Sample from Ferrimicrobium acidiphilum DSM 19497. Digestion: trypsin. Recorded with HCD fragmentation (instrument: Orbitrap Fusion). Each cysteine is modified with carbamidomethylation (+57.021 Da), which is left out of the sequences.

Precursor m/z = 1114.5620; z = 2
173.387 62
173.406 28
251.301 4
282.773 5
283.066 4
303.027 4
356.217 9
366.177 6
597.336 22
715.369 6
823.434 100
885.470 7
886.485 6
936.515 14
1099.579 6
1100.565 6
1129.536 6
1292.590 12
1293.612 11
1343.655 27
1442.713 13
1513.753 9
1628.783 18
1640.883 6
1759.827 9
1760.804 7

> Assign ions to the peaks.
597.336: y5; 823.434: y7 +PE; 936.515: y8 +I; 1099.579: y9 +Y; 1343.655: y11 +DE; 1442.713: y12 +V; 1513.753: y13 +A; 1628.783: y14 +D; 1759.827: y15 +M; 356.217: b3 +IIE; 715.369: b6 +LMD; 885.470: b8 +AV; 1129.536: b10 +DE

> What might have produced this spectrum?
* IIELMDAVDEYIPEPDRPL (confidence 99%)

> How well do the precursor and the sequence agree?
theoretical_mz=1114.5614; error=+0.5 ppm.

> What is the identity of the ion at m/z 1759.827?
m/z: 1759.827 | Ion: y15 | Description: the last 15 residues (MDAVDEYIPEPDRPL), charge 1+